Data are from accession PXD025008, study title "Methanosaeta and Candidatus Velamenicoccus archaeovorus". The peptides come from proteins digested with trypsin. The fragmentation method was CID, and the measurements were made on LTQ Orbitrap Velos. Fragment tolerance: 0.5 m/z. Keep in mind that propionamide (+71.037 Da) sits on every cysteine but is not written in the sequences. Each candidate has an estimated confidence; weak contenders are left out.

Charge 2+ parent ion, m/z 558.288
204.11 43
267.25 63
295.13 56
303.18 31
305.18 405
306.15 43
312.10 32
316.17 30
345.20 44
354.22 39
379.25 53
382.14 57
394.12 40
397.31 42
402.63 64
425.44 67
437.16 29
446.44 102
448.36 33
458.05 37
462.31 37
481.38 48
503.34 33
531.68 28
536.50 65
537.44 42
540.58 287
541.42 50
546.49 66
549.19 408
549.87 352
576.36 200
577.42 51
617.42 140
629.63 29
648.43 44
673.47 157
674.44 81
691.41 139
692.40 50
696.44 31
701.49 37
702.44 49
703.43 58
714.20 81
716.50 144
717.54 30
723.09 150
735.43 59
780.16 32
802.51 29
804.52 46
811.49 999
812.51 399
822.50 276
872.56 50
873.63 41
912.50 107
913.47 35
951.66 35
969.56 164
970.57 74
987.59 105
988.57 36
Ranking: {"[-17.0265]-QLSIDRDTGK": "secure"}
Cleavages seen: 8 of 9
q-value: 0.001
Precursor neutral mass: 1114.561 Da
Order not shown by the fragments: Q1-L2
Peaks accounted for:
| m/z | ion |
|---|---|
| 204.11 | y2 |
| 295.13 | b3-NH3 |
| 305.18 | y3 |
| 397.31 | a4 |
| 425.44 | b4 |
| 446.44 | y8^2+ |
| 549.19 | prec-H2O^2+ |
| 576.36 | y5 |
| 577.42 | y5 13C |
| 673.47 | y6-H2O |
| 674.44 | y6-H2O 13C |
| 691.41 | y6 |
| 692.40 | y6 13C |
| 696.44 | b6 |
| 804.52 | y7 |
| 811.49 | b7 |
| 812.51 | b7 13C |
| 912.50 | b8 |
| 913.47 | b8 13C |
| 969.56 | b9 |
| 970.57 | b9 13C |
| 987.59 | y9-NH3 |
| 988.57 | y9-NH3 13C |